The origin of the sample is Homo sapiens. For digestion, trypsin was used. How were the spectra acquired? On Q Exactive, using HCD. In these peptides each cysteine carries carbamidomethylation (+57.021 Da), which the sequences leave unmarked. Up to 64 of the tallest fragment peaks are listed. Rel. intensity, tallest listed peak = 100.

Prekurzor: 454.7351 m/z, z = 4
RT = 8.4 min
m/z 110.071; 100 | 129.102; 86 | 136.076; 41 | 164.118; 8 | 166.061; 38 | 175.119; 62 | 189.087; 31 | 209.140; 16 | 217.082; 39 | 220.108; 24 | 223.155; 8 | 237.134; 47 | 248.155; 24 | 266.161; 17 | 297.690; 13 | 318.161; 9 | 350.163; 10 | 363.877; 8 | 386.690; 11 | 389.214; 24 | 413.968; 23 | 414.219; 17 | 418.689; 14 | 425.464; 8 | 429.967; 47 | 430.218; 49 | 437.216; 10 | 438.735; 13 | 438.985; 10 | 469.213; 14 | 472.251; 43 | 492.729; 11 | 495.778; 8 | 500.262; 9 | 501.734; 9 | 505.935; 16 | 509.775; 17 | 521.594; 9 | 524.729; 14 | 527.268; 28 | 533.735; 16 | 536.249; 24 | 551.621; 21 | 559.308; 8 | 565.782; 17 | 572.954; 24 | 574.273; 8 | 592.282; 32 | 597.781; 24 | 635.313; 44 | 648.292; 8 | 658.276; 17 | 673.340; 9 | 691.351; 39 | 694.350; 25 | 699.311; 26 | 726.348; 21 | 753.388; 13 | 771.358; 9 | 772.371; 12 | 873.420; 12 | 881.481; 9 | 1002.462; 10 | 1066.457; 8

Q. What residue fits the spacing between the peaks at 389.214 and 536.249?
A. Taking the difference yields 147.035, in agreement with methionine (M) with oxidation, residue mass 147.035.

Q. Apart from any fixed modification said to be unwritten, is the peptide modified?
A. Yes, it bears oxidation on M12.

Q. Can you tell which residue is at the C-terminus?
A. Arginine, written R.

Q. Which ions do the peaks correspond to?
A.
175.119,y1 +R
389.214,y3 +VD
536.249,y4 +M(ox)
699.311,y5 +Y
350.163,y5²⁺
418.689,y6²⁺ +H
469.213,y7²⁺ +T
1066.457,y8 +E
533.735,y8²⁺
597.781,y9²⁺ +K
726.348,y12²⁺ +GSI
527.268,y13³⁺ +K
572.954,y14³⁺ +H
429.967,y14⁴⁺
237.134,b2 +VH
559.308,b10²⁺
472.251,y4-CH4SO
635.313,y5-CH4SO
318.161,y5-CH4SO²⁺
772.371,y6-CH4SO
386.690,y6-CH4SO²⁺
873.420,y7-CH4SO
437.216,y7-CH4SO²⁺
1002.462,y8-CH4SO
501.734,y8-CH4SO²⁺
524.729,y8-H2O²⁺
565.782,y9-CH4SO²⁺
694.350,y12-CH4SO²⁺
209.140,a2
438.735,p-CH4SO⁴⁺
110.071,imm(H)
136.076,imm(Y)
430.218,y14⁴⁺ isotope
438.985,p-CH4SO⁴⁺ isotope

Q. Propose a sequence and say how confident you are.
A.
- VHKGSIKETHYM(ox)VDR [0.99]